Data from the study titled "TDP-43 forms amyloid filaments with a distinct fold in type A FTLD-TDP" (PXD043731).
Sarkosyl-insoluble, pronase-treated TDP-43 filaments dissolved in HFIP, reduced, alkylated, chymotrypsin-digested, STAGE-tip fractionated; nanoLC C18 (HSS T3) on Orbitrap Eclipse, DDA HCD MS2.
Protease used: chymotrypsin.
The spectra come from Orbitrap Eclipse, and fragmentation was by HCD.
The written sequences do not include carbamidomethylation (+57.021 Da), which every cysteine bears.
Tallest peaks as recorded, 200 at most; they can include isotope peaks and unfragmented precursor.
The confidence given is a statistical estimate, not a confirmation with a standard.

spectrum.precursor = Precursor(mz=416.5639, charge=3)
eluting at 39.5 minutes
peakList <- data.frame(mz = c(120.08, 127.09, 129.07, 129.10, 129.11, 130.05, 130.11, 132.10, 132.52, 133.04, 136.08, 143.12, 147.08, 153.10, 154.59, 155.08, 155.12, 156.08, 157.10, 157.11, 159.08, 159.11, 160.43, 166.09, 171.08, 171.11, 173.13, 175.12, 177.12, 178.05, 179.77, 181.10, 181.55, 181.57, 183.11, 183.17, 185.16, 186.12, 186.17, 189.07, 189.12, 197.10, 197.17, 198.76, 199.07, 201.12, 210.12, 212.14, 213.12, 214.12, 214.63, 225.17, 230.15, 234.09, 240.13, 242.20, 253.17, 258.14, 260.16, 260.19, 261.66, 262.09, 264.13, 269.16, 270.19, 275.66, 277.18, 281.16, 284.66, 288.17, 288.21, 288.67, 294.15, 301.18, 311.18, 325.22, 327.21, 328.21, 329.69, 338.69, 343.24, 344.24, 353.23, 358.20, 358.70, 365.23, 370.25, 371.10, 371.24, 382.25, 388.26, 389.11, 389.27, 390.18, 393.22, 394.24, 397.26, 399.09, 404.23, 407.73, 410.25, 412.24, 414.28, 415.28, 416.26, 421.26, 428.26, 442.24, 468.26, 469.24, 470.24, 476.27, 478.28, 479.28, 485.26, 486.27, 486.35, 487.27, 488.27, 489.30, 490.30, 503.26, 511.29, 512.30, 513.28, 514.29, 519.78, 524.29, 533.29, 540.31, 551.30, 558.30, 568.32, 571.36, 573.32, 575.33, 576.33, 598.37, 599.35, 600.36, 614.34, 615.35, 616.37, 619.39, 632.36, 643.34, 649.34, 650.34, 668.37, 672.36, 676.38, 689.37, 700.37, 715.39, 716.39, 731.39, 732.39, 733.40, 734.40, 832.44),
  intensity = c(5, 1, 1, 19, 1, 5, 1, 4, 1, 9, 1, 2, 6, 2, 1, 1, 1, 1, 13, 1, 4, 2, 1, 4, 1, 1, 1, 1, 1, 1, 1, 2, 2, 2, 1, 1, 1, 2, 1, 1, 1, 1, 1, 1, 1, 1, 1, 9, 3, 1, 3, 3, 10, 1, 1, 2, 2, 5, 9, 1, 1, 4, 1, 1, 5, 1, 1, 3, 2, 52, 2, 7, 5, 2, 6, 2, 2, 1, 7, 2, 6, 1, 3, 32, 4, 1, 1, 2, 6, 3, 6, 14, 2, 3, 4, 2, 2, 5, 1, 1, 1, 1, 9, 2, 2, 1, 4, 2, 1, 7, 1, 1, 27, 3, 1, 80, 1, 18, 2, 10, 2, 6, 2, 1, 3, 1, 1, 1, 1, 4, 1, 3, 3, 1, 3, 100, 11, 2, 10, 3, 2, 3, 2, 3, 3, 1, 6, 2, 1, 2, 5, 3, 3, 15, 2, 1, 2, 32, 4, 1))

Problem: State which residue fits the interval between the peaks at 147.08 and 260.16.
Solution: Observed difference: 113.08. Matching residue: leucine or isoleucine (L/I). Residue mass: 113.08.

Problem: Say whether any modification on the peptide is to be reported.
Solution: Modifications to report: none.

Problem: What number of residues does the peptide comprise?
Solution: Its length is 10 residues.

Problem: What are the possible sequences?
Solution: RLTDLCTKIQ (prob. 0.99)

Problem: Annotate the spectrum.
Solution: b4 = 486.27 | b4 isotope = 487.27 | b5 = 599.35 | y4 = 489.30 | y2 = 260.16 | immonium C(cam) = 133.04 | b4-NH3 = 469.24 | b3 = 371.24 | internal-TKI = 343.24 | y1 = 147.08 | y3 = 388.26 | y5 = 649.34 | internal-LCTK = 503.26 | y1-NH3 = 130.05 | b2 = 270.19 | b3-H2O = 353.23 | internal-CTK = 390.18 | b5 isotope = 600.36 | y3 isotope = 389.27 | internal-TKI-H2O = 325.22 | a2 = 242.20 | b3(2+) = 186.12 | b2-NH3 = 253.17 | a5 = 571.36 | b4-H2O = 468.26 | b3-H2O(2+) = 177.12 | b9(2+) = 551.30 | internal-TKI isotope = 344.24 | b2-NH3(2+) = 127.09 | y1-H2O = 129.07 | a1 = 129.11

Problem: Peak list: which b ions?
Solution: b2, b3, b4, b5 and b9.

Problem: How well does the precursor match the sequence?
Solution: -0.4 ppm, based on a calculated m/z of 416.5641.